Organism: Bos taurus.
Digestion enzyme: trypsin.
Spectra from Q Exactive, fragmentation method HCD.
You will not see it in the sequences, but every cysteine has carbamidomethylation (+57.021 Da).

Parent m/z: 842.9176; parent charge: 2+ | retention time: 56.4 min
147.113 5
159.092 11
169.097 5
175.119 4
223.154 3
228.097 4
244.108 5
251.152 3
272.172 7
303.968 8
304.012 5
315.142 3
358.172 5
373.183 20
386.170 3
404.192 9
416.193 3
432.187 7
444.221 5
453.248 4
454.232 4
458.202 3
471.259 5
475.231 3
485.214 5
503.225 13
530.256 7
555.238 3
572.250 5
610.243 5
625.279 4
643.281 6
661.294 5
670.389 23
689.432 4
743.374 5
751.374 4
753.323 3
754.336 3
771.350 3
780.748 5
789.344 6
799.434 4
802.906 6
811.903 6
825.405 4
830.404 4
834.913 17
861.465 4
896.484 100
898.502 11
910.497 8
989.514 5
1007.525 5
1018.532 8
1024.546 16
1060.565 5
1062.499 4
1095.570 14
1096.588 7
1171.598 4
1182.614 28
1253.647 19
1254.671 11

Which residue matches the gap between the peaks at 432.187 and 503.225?
The spacing comes out at 71.038. That corresponds to alanine (A), residue mass 71.037.

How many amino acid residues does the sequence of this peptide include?
Residue count: 16.

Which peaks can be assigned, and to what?
y(1) +R = 175.119, y(2) +P = 272.172, y(6) = 670.389, y(7) +E = 799.434, y(8) +P = 896.484, y(9) +Q = 1024.546, y(10) +A = 1095.570, y(11) +S = 1182.614, y(12) +A = 1253.647, b(4) = 432.187, b(5) +A = 503.225, b(7) +SA = 661.294, y(9)-NH3 = 1007.525, b(3)-H2O = 228.097, b(5)-H2O = 485.214, b(6)-H2O = 572.250, b(7)-H2O = 643.281, a(4) = 404.192, a(5) = 475.231, internal GW = 244.108, internal ASAQ = 358.172, internal TGWA = 416.193, immonium W = 159.092

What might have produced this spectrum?
STGWASAQPEPSLTPR
Confidence in the match: high, 99%
Close rivals: n/a

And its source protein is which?
ADP-ribosylation factor GTPase-activating protein 3 (ARFGAP3, Q17R07), residues 162 to 177.

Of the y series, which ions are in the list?
y1, y2, y6, y7, y8, y9, y10, y11 and y12.

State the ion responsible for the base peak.
The peak at m/z 896.484 comes from y(8), that is, the last 8 residues (PEPSLTPR), charge 1+.